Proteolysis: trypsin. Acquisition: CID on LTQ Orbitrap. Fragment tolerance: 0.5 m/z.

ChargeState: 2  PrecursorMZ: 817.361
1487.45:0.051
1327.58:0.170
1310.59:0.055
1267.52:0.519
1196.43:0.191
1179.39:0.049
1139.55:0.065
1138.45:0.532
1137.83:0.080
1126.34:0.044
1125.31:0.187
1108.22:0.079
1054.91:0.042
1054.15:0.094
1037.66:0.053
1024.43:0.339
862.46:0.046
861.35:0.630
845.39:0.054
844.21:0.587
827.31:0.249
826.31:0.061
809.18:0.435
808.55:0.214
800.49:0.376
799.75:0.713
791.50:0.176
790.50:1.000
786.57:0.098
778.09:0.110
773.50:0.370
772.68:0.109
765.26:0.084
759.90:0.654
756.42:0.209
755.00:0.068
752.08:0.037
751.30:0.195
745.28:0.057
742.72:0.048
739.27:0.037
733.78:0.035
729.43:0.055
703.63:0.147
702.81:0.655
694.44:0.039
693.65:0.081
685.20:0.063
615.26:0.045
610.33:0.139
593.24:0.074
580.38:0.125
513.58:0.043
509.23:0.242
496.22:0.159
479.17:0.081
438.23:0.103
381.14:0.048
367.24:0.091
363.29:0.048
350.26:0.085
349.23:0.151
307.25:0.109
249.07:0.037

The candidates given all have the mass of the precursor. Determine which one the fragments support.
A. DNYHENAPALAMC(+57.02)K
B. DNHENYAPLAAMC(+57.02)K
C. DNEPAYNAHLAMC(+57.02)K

Answer: B, DNHENYAPLAAMC(+57.02)K.

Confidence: 99%
What each peak is: 307.25 [y2] | 438.23 [y3] | 509.23 [y4] | 580.38 [y5] | 790.50 [y7] | 861.35 [y8] | 1024.43 [y9] | 1138.45 [y10] | 1267.52 [y11] | 702.81 [y12^2] | 759.90 [y13^2] | 367.24 [b3] | 496.22 [b4] | 610.33 [b5] | 773.50 [b6] | 844.21 [b7] | 1125.31 [b10] | 1196.43 [b11] | 1327.58 [b12] | 1487.45 [b13] | 349.23 [b3-18] | 479.17 [b4-17] | 593.24 [b5-17] | 756.42 [b6-17] | 826.31 [b7-18] | 827.31 [b7-17] | 1108.22 [b10-17] | 1179.39 [b11-17] | 1310.59 [b12-17] | 745.28 [a6] | 808.55 [precursor-18^2] | 809.18 [precursor-17^2] | 791.50 [y7 iso1] | 845.39 [b7 iso1] | 862.46 [y8 iso1] | 1126.34 [b10 iso1] | 1139.55 [y10 iso1]